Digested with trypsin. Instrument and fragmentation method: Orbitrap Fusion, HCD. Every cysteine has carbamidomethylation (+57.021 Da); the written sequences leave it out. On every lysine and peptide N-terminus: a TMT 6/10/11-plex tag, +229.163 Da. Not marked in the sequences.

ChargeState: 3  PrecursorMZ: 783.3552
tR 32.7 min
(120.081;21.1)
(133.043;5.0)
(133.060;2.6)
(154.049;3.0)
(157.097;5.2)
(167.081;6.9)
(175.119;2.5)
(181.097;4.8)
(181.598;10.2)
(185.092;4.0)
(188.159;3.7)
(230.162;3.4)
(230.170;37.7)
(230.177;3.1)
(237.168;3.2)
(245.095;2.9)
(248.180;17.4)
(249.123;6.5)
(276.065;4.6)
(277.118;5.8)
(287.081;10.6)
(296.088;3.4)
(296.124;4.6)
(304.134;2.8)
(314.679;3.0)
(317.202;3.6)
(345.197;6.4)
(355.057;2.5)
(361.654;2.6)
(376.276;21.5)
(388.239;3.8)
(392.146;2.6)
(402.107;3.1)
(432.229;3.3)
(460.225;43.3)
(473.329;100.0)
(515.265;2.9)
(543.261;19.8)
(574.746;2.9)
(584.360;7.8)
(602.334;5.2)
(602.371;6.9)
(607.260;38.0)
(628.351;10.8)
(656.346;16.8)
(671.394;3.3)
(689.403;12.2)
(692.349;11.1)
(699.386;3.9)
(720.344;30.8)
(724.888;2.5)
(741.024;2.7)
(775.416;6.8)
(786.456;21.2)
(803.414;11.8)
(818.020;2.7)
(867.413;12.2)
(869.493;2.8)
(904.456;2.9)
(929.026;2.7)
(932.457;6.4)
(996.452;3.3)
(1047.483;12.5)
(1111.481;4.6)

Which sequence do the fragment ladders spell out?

For the precursor at m/z 783.3552 in charge state 3+, the neutral mass is 2347.044 Da.

Start at 19.018 (water plus a proton) and follow the y series from the C-terminus:
y1 376.276: +357.258 = K(+229.16)
y2 473.329: +97.053 = P
y3 602.371: +129.042 = E
y4 689.403: +87.032 = S
y5 786.456: +97.053 = P
From the final y ion to the full peptide (MH+): 1561.60 = unidentified residues

b ions in order from the N-terminus, measured from a proton (1.007):
b1 345.197: +344.190 = D with the terminal +229.16
b2 460.225: +115.028 = D
b3 607.260: +147.035 = M(+15.99)
b4 720.344: +113.084 = L/I
b5 867.413: +147.069 = F
b6 996.452: +129.039 = E
b7 1111.481: +115.029 = D

b 1111.481 plus y 786.456 differs from the neutral mass plus two protons by 451.12 = unidentified residues

That gives DDM[Oxidation]LFED(451.12 Da)PSEPK; these steps do not settle the rest. Any L could be I.

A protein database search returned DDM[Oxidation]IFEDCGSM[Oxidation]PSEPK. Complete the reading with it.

C[Carbamidomethyl]GSM[Oxidation] accounts for the 451.12 gap (calc. 451.120).
Peptide mass: 2347.042 Da (calculated).

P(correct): 99%
Interpreted peaks:
- immonium F, 120.081
- immonium C(cam), 133.043
- internal PS-CO, 157.097
- internal PS-H2O, 167.081
- internal PS, 185.092
- cleaved tag, 230.170
- y2^2, 237.168
- internal M[Oxidation]P, 245.095
- internal FE-CO, 249.123
- internal DC, 276.065
- internal FE, 277.118
- a1, 317.202
- b1, 345.197
- y1, 376.276
- internal FED, 392.146
- a2, 432.229
- b2, 460.225
- y2, 473.329
- b3-CH4SO, 543.261
- y3-H2O, 584.360
- y3, 602.371
- b3, 607.260
- b4-CH4SO, 656.346
- y4-H2O, 671.394
- y4, 689.403
- a4, 692.349
- b4, 720.344
- y5, 786.456
- b5-CH4SO, 803.414
- b5, 867.413
- y6-CH4SO, 869.493
- b6-CH4SO, 932.457
- b6, 996.452
- b7-CH4SO, 1047.483
- b7, 1111.481